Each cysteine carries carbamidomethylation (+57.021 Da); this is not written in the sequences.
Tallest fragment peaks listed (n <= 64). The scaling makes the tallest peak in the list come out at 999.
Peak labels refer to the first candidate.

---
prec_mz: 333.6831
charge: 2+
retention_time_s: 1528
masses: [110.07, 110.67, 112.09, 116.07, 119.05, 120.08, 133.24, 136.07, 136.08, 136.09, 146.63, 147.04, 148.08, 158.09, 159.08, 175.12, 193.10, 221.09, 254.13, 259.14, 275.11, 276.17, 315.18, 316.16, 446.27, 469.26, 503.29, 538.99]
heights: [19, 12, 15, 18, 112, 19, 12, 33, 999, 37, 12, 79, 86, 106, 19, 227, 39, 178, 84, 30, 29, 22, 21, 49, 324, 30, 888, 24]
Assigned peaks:
  175.12 y1+
  276.17 y2+
  446.27 y4+
  503.29 y5+
  221.09 b2+
  158.09 y1-NH3+
  259.14 y2-NH3+
  315.18 y3-H2O+
  193.10 a2+
  159.08 int GT
  112.09 immonium R-NH3
  136.08 immonium Y
Best candidate: YGLGTR
Estimated probability: 0.85
Bond coverage: 4 of 5; Observed mass: 665.352 Da

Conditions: The origin of the sample is Homo sapiens. Proteins were digested with trypsin. The fragments were produced by HCD.